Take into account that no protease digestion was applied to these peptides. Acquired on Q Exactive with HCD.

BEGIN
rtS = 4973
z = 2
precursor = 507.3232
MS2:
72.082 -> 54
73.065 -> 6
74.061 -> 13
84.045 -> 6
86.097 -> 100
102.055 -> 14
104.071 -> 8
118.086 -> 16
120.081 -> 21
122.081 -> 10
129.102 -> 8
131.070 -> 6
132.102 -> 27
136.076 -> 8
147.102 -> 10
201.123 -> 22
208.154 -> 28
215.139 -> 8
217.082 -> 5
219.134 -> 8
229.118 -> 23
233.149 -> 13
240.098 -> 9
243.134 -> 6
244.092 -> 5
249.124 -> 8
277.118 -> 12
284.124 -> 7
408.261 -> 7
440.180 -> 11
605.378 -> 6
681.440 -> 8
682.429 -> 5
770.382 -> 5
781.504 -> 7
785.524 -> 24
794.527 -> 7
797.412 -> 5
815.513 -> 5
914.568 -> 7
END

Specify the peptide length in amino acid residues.
9 residues.

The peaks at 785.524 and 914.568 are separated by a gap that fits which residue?
For a gap of 129.044, the match is glutamate (E), with residue mass 129.043.

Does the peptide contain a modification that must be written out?
No.

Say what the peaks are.
| m/z | ion |
|---|---|
| 132.102 | y(1) +L |
| 233.149 | y(2) +T |
| 785.524 | y(7) |
| 914.568 | y(8) +E |
| 229.118 | b(2) +VE |
| 682.429 | b(6) |
| 215.139 | y(2)-H2O |
| 201.123 | a(2) |
| 72.082 | imm. V |
| 74.061 | imm. T |
| 84.045 | imm. E-H2O |
| 86.097 | imm. L/I |
| 102.055 | imm. E |

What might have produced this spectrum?
VEAIRLVTL 0.99

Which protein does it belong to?
Cohesin subunit SA-1 (STAG1, Q8WVM7), residues 391 to 399.

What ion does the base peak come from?
mz=86.097; ion=imm. L/I; description=the immonium ion of leucine or isoleucine

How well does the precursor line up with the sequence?
The calculated value is m/z 507.3213, and the resulting error is +3.7 ppm.

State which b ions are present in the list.
b2 and b6.